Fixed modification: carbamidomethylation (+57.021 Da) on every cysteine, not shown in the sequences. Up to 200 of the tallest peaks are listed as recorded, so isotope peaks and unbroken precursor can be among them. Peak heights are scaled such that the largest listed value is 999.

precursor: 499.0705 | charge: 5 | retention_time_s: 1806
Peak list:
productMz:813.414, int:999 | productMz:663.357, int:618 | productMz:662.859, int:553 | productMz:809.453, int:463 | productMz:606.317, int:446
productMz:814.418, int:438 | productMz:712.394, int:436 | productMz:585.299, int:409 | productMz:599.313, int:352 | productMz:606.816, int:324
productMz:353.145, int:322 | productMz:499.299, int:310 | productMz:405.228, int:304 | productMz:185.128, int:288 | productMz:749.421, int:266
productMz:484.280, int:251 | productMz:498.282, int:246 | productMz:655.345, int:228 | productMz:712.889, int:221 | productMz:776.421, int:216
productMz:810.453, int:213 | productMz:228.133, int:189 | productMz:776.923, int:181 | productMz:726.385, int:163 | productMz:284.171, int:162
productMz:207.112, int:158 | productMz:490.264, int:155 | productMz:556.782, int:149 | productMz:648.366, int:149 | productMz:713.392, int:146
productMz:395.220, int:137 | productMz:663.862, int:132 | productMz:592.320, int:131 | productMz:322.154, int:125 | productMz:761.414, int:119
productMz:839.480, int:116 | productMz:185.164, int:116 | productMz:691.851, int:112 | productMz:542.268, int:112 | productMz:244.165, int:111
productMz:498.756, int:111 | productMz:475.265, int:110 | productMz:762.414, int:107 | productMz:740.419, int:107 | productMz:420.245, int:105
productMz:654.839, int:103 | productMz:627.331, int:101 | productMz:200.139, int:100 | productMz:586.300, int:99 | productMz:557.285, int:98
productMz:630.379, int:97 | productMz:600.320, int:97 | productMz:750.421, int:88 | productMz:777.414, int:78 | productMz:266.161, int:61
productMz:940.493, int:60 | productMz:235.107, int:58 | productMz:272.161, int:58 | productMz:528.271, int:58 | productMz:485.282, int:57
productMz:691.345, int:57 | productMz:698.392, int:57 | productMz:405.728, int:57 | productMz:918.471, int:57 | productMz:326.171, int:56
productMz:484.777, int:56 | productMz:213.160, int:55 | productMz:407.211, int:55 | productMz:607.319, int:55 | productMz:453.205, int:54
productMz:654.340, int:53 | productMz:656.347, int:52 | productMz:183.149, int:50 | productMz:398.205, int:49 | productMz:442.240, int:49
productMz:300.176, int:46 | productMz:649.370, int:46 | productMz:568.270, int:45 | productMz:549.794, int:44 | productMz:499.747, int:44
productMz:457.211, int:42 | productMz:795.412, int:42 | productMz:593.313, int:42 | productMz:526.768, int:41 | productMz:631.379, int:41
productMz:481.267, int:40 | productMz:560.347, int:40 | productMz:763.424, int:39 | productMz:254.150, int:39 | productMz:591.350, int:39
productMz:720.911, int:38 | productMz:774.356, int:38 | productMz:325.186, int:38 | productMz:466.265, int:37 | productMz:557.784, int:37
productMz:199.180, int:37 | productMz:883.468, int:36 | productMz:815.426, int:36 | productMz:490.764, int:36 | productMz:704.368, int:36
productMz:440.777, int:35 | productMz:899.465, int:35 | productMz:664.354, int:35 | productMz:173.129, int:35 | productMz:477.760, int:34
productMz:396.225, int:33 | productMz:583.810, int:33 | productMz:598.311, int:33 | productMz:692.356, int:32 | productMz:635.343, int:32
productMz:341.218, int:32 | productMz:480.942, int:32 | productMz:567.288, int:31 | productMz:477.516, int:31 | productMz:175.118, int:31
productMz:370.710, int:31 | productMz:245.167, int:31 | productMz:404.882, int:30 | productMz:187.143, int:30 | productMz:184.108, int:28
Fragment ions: 284.171 [y2] | 484.280 [y4] | 599.313 [y5] | 712.394 [y6] | 809.453 [y7] | 405.228 [y7(2+)] | 940.493 [y8] | 585.299 [b5] | 918.471 [b8] | 528.271 [b9(2+)] | 556.782 [b10(2+)] | 606.317 [b11(2+)] | 662.859 [b12(2+)] | 442.240 [b12(3+)] | 475.265 [b13(3+)] | 776.421 [b14(2+)] | 266.161 [y2-18] | 567.288 [b5-18] | 568.270 [b5-17] | 654.340 [b12-17(2+)] | 326.171 [int(PLD)] | 341.218 [int(IVQ)] | 453.205 [int(DSIH)] | 457.211 [int(MPLD)] | 627.331 [int(PHVHGV)] | 405.728 [y7(2+) isotope] | 485.282 [y4 isotope] | 557.285 [b10(2+) isotope] | 557.784 [b10(2+) 2nd isotope] | 586.300 [b5 isotope] | 600.320 [y5 isotope] | 606.816 [b11(2+) isotope] | 607.319 [b11(2+) 2nd isotope] | 663.357 [b12(2+) isotope] | 663.862 [b12(2+) 2nd isotope] | 713.392 [y6 isotope] | 776.923 [b14(2+) isotope] | 810.453 [y7 isotope]
First choice: KLNNDPHVHGVIVQMPLDSIHK
ID confidence: 99%
Precursor mass error: -0.2 ppm | Explained intensity: 45% | Cleavages seen: 13 of 21 | Precursor neutral mass: 2490.316 Da

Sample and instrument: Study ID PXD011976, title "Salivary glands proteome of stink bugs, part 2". The sample material stems from Nezara viridula. Salivary gland proteomes of two phytophagous stink bugs, the invasive brown marmorated stink bug and the native southern green stink bug, were characterised by LC-MS/MS to compare salivary protein functions relevant to plant-insect interactions. This part of the dataset holds the southern green stink bug sample. Sample conditions: material: salivary glands; sex and stage: mature female; extract: soluble protein extract, trypsin digest. Digestion was done with trypsin. Instrument = Q Exactive Plus.